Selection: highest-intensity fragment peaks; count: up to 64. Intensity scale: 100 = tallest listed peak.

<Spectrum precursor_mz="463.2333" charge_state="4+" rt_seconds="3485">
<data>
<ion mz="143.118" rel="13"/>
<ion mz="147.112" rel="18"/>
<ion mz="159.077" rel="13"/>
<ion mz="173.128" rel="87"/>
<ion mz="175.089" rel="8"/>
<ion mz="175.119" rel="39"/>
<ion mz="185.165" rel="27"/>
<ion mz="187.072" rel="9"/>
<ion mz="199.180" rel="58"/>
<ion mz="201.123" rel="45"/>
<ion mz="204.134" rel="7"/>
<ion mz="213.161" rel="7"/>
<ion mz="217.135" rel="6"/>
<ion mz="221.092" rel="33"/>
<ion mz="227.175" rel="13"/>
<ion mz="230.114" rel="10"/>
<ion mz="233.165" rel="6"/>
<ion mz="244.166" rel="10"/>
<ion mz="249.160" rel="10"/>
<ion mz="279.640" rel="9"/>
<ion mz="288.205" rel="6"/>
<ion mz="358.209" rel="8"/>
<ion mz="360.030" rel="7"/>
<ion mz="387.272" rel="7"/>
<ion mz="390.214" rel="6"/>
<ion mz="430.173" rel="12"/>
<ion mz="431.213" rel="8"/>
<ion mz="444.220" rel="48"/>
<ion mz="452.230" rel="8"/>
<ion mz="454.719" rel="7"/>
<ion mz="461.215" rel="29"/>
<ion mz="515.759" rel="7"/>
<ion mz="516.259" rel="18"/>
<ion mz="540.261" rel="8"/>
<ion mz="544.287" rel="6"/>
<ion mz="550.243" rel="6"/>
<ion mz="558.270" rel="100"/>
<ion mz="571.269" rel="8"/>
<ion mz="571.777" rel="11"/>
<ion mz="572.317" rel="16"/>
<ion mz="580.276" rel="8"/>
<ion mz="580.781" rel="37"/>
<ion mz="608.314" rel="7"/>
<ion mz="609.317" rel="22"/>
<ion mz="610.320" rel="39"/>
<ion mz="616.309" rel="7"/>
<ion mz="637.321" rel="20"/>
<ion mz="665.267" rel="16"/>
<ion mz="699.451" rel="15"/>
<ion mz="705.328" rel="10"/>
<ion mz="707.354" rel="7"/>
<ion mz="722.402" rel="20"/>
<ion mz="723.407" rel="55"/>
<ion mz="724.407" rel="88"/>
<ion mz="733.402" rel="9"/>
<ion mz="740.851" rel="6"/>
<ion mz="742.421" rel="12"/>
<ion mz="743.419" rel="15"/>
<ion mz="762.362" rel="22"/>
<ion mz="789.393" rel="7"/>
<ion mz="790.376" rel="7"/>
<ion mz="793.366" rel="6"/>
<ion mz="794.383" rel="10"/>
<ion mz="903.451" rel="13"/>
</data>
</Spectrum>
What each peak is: y1 +K = 147.112, y2 +G = 204.134, y3 +W = 390.214, y4 +C[Carbamidomethyl] = 550.243, y5 +N[Deamidated] = 665.267, y6 +K = 793.366, b2 +VL = 213.161, y10-H2O^2+ = 616.309, a2 = 185.165
Best hit: VLSADDKTNIKN[Deamidated]C[Carbamidomethyl]WGK (confidence 0.90)
Mods: deamidation on N12 and carbamidomethylation on C13
Calculated mass: 1848.9040 Da
Mass error: +0.1 ppm
Cleavages seen: 7 of 15
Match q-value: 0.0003
Residues the ladder does not order: V1-L2, S3-I10

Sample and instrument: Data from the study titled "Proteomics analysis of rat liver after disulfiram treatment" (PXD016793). Sample origin: Rattus norvegicus. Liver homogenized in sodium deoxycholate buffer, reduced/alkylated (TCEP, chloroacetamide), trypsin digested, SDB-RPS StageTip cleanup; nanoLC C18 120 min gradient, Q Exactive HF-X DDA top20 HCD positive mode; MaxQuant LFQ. The peptides come from proteins digested with trypsin. The data were collected using HCD fragmentation.